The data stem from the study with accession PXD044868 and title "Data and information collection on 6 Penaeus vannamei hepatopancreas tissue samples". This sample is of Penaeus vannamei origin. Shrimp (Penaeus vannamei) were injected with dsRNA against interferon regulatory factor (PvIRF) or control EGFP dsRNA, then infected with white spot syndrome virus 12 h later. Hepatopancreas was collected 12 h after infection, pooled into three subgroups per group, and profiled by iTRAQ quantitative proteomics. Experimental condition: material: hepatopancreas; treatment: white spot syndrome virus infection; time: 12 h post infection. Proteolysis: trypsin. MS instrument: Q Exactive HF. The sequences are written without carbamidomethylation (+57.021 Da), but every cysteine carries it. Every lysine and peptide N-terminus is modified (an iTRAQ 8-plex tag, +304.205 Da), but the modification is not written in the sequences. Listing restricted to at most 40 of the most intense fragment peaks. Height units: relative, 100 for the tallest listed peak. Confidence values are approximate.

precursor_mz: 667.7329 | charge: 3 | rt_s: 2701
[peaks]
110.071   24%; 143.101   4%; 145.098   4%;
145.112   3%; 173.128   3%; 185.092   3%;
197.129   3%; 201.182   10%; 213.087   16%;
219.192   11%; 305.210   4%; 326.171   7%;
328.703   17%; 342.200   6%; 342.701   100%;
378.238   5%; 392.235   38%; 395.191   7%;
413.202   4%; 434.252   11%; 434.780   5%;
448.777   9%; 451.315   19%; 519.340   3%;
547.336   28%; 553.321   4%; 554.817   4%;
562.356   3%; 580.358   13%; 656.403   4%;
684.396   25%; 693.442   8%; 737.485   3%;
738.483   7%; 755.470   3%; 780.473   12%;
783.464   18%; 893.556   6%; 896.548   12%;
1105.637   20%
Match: ELHVIPDLSLEK
Confidence in the match: 99%
Close rivals: none found
PTMs: only the fixed ones
Chemical formula: C77[13C]14H153N21[15N]2O26
Precursor mass error: +0.1 ppm
Explained intensity: 82%
Backbone bonds with an ion: 10 of 11
From protein: LRRCT domain-containing protein (C7M84_008875, A0A423T8D0)
Position in protein: 39-50
Neutral mass: 2000.177 Da
Residues the ladder does not order: P6-D7
Marked peaks: 110.071 immonium H; 185.092 int(PD-CO); 213.087 int(PD); 305.210 cleaved tag; 326.171 int(IPD); 342.701 b3++; 392.235 b4++; 413.202 int(PDLS); 434.252 b1; 448.777 b5++; 451.315 y1; 519.340 a2; 547.336 b2; 553.321 y7++; 554.817 b7++; 580.358 y2; 656.403 a3; 684.396 b3; 693.442 y3; 755.470 a4; 780.473 y4; 783.464 b4; 893.556 y5; 896.548 b5; 1105.637 y7